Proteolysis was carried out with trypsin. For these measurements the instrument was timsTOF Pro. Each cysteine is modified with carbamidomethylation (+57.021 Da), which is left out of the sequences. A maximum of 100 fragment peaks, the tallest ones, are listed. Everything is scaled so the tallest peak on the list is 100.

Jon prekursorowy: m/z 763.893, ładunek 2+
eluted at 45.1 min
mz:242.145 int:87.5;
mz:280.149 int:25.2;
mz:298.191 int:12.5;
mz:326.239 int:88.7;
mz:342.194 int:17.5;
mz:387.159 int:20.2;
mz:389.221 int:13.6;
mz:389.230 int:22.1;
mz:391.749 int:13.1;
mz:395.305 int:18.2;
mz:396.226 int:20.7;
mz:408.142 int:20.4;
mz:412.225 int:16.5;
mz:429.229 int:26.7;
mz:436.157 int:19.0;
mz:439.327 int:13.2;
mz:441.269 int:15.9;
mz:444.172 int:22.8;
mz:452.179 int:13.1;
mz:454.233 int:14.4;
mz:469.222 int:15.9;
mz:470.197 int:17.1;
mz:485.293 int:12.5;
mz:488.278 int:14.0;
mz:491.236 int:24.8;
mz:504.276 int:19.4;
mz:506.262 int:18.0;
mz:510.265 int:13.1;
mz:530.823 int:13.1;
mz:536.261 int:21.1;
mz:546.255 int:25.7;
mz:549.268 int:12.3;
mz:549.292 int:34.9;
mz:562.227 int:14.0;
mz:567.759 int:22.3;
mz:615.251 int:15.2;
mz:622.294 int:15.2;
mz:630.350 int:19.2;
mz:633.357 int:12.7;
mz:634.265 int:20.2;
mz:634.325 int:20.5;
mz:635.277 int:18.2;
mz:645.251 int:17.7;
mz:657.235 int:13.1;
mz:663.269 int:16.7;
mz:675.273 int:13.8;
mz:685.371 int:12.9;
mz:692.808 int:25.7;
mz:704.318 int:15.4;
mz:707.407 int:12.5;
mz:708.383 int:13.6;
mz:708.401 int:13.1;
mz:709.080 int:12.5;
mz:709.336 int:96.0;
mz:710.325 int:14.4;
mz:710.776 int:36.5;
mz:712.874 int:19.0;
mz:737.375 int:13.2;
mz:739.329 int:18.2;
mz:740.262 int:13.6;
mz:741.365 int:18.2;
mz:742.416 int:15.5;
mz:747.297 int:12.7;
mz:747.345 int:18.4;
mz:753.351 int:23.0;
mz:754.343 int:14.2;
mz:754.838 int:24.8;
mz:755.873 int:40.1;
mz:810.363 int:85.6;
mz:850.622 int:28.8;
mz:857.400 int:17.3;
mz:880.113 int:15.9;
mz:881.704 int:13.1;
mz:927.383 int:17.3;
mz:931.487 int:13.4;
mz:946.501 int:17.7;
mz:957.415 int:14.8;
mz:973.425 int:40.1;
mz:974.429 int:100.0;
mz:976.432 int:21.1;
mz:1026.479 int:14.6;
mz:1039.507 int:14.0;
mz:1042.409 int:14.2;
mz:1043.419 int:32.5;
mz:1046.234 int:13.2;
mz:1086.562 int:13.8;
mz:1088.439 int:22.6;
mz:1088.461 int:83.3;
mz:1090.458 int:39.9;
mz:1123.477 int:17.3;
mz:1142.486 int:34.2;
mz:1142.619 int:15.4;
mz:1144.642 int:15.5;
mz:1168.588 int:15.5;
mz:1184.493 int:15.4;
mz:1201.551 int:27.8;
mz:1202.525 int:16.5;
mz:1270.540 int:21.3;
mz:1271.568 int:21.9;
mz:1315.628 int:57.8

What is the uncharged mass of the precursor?
1525.771 Da, where the mass equals 2 times (m/z − 1.00728).

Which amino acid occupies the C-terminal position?
Arginine (R)

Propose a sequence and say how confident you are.
LVLIDYGDQYTAR, near certain, 99%

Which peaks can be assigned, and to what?
b3	326.239
b4	439.327
y4	510.265
y6	753.351
y7	810.363
y8	973.425
y9	1088.461
y10	1201.551

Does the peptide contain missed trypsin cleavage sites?
Zero missed sites.

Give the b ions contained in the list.
b3 and b4.